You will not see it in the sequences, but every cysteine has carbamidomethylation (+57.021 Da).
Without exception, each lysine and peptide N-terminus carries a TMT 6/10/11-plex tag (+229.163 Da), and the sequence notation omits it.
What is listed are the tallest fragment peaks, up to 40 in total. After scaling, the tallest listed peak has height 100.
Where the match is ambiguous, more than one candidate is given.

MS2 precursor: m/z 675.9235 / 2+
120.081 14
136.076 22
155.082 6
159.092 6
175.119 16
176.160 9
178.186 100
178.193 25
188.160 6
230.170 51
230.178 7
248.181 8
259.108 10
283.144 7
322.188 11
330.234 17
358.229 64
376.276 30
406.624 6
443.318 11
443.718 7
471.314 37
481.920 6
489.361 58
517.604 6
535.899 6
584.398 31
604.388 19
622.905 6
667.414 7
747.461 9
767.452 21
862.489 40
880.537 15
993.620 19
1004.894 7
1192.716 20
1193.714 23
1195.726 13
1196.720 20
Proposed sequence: QLLYDLK, probability 99%
Chemical formula: C58[13C]8H109N11[15N]2O16
Calculated mass: 1349.8324 Da
Bond coverage: 6 of 6
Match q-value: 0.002
Measured neutral mass: 1349.832 Da
Specificity: one end was not made by the enzyme
Fragment assignments:
120.081 14 n/a
136.076 22 immonium Y
155.082 6 n/a
159.092 6 n/a
175.119 16 n/a
176.160 9 n/a
178.186 100 n/a
178.193 25 n/a
188.160 6 n/a
230.170 51 intact tag
230.178 7 n/a
248.181 8 n/a
259.108 10 n/a
283.144 7 n/a
322.188 11 n/a
330.234 17 a1
358.229 64 b1
376.276 30 y1
406.624 6 n/a
443.318 11 a2
443.718 7 n/a
471.314 37 b2
481.920 6 n/a
489.361 58 y2
517.604 6 n/a
535.899 6 n/a
584.398 31 b3
604.388 19 y3
622.905 6 n/a
667.414 7 precursor-NH3^2+
747.461 9 b4
767.452 21 y4
862.489 40 b5
880.537 15 y5
993.620 19 y6
1004.894 7 n/a
1192.716 20 n/a
1193.714 23 n/a
1195.726 13 n/a
1196.720 20 n/a

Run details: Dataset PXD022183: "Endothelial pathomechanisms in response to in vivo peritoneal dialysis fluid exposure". Derived from Homo sapiens. Digest: trypsin. Run on Q Exactive, fragmented with HCD.